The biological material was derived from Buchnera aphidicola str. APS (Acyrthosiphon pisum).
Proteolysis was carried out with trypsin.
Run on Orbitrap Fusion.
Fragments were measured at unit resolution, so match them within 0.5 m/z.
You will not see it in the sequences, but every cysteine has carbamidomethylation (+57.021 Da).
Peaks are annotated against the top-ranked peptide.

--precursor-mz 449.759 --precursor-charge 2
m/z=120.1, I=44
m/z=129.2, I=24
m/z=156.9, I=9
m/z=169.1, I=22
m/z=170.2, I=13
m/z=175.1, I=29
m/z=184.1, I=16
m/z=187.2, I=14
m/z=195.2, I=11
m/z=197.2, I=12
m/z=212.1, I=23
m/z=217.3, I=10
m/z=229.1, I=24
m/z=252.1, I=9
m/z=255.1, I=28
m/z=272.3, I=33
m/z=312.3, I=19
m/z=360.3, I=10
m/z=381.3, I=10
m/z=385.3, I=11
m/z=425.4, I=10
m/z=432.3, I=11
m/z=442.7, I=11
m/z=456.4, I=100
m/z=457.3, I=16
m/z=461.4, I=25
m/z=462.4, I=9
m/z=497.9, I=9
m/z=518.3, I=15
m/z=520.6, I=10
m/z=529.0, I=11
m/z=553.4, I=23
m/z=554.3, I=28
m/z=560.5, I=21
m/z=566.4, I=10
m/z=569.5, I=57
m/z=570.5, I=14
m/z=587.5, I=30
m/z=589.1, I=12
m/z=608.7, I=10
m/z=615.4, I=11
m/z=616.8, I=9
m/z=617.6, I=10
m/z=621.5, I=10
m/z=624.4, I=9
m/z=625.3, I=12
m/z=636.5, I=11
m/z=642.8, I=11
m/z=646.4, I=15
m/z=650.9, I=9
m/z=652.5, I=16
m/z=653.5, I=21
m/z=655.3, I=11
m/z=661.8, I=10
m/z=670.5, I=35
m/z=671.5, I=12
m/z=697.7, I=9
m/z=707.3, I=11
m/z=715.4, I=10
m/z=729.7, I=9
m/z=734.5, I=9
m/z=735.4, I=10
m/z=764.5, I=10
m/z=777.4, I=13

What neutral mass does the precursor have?
897.503 Da = 2 × (m/z − 1.00728).

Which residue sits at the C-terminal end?
The residue is arginine (R).

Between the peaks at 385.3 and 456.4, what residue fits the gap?
The difference is 71.1, which corresponds to alanine (A), residue mass 71.0.

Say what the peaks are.
y1 = 175.1; y2 = 272.3; y3 = 385.3; y4 = 456.4; y5 = 569.5; y6 = 670.5; b2 = 229.1; b2-NH3 = 212.1; b3-H2O = 312.3; b4-H2O = 425.4; y4 13C = 457.3; y5 13C = 570.5; y6 13C = 671.5

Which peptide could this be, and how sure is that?
NNTIALPR
Confidence: 99%
Also possible: none found

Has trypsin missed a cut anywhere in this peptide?
Count: 0.

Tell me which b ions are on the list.
b2.

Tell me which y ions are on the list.
y1, y2, y3, y4, y5 and y6.